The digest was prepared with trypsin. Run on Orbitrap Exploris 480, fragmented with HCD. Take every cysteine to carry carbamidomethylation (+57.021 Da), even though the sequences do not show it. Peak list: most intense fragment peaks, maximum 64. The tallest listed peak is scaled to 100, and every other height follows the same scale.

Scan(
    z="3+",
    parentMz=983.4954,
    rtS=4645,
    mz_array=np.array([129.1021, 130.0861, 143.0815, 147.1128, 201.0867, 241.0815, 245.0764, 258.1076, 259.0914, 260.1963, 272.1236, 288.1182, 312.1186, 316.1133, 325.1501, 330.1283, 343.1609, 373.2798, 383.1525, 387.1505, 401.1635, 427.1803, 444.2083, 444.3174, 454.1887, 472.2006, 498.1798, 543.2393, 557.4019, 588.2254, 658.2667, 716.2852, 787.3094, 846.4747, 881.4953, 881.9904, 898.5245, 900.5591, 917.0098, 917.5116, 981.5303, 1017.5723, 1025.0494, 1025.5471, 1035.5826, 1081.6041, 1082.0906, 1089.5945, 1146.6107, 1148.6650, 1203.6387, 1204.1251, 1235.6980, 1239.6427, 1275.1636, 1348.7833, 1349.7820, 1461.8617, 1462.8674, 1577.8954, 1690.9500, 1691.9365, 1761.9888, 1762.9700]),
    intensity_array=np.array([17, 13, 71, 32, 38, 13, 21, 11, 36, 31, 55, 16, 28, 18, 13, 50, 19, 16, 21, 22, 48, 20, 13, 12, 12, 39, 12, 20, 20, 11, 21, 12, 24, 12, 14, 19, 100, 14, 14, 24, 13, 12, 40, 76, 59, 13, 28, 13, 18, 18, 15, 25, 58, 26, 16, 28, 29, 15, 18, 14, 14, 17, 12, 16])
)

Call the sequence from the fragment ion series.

Charge 3+ and m/z 983.4954 put the neutral mass of the precursor at 2947.464 Da.

y series | from C-terminus | start H2O + H+ (19.018):
y1 147.1128: +128.0950 = K
y2 260.1963: +113.0835 = L/I
y3 373.2798: +113.0835 = L/I
y4 444.3174: +71.0376 = A
y5 557.4019: +113.0845 = L/I
y? 898.5245: +341.1226 = an unresolved gap
y? 1035.5826: +137.0581 = H
y? 1148.6650: +113.0824 = L/I
y? 1235.6980: +87.0330 = S
y? 1348.7833: +113.0853 = L/I
y? 1461.8617: +113.0784 = L/I
y? 1690.9500: +229.0883 = a gap consistent with D + N, or Q + T
y? 1761.9888: +71.0388 = A
MH+ exceeds the last y ion by 1186.48, corresponding to an unresolved gap

Stepping through the b ions from the N-terminus, beginning from a proton (1.007):
b2 143.0815: +142.0742 = tentatively A + A
b3 272.1236: +129.0421 = E
b4 401.1635: +129.0399 = E
b5 472.2006: +71.0371 = A
b6 543.2393: +71.0387 = A
b7 658.2667: +115.0274 = D
b8 787.3094: +129.0427 = E

From b 787.3094, y 1761.9888 and the neutral mass: 400.18 = an unresolved gap

What the steps support is <142.0742>EEAADE<400.18>A<229.0883>LLSLH<341.1226>LALLK; they leave the rest open. Each L may be isoleucine.

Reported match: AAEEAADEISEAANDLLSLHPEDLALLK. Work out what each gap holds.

The gap of 142.0742 is AA, calculated 142.074.
The gap of 400.18 is ISEA, calculated 400.196.
The gap of 229.0883 is ND, calculated 229.070.
The gap of 341.1226 is PED, calculated 341.122.
Its calculated mass is 2947.466 Da, and the precursor gives 2947.464.

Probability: 0.99
Annotation: 129.1021 = y1-H2O+; 130.0861 = y1-NH3+; 143.0815 = b2+; 147.1128 = y1+; 201.0867 = internal AE; 241.0815 = internal EE-H2O; 245.0764 = internal DE; 258.1076 = internal AAD; 259.0914 = internal EE; 260.1963 = y2+; 272.1236 = b3+; 288.1182 = internal SEA; 312.1186 = internal AEE-H2O; 316.1133 = internal ADE; 330.1283 = internal AEE; 343.1609 = internal NDL; 373.2798 = y3+; 383.1525 = b4-H2O+; 387.1505 = internal EAAD; 401.1635 = b4+; 444.2083 = a5+; 444.3174 = y4+; 454.1887 = b5-H2O+; 472.2006 = b5+; 543.2393 = b6+; 557.4019 = y5+; 658.2667 = b7+; 787.3094 = b8+; 881.4953 = y16++; 881.9904 = y16++ M+1; 898.5245 = y8+; 917.0098 = y17++; 917.5116 = y17++ M+1; 981.5303 = y18++; 1017.5723 = y9-H2O+; 1025.0494 = y19++; 1025.5471 = y19++ M+1; 1035.5826 = y9+; 1148.6650 = y10+; 1235.6980 = y11+; 1348.7833 = y12+; 1349.7820 = y12+ M+1; 1461.8617 = y13+; 1462.8674 = y13+ M+1; 1690.9500 = y15+; 1761.9888 = y16+